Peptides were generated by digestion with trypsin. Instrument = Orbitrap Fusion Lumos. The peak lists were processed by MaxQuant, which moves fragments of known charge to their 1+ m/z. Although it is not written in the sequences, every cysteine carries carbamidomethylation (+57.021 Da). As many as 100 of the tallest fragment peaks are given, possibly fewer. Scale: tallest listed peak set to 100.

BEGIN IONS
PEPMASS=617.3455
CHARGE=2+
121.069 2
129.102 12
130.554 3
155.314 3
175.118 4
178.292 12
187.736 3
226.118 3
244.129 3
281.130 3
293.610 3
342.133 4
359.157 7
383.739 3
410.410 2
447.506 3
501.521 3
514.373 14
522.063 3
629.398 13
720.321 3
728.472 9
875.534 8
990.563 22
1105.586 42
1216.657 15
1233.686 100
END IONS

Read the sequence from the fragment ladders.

Taking the precursor at m/z 617.3455 with its charge of 2+, we get a neutral mass of 1232.676 Da.

y series, read from the C-terminus, starting from water plus a proton (19.018):
y1 175.118: +156.100 = R
y 514.373: +339.255 = an unread stretch
y 629.398: +115.025 = D
y 728.472: +99.074 = V
y 875.534: +147.062 = F
y 990.563: +115.029 = D
y 1105.586: +115.023 = D
Step from the final y ion to the whole peptide (MH+): 128.10 = K

The b-ion series, read from the N-terminus, with a start of 1.007 (one proton):
b2 244.129: +243.122 = a gap (could be D + K, or R + S, in either order)
b3 359.157: +115.028 = D
b 720.321: +361.164 = an unread stretch

That gives KDDFVD<339.255>R; these steps do not settle the rest.

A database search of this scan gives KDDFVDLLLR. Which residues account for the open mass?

The gap of 339.255 is LLL, calculated 339.252.
Whole peptide: calculated 1232.676 Da, measured 1232.676.

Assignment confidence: 99%
Ions assigned: 1233.686 [parent], 1105.586 [y9], 990.563 [y8], 514.373 [y4], 629.398 [y5], 728.472 [y6], 875.534 [y7], 359.157 [b3], 342.133 [b3-NH3], 175.118 [y1], 720.321 [b6], 244.129 [b2], 226.118 [b2-H2O]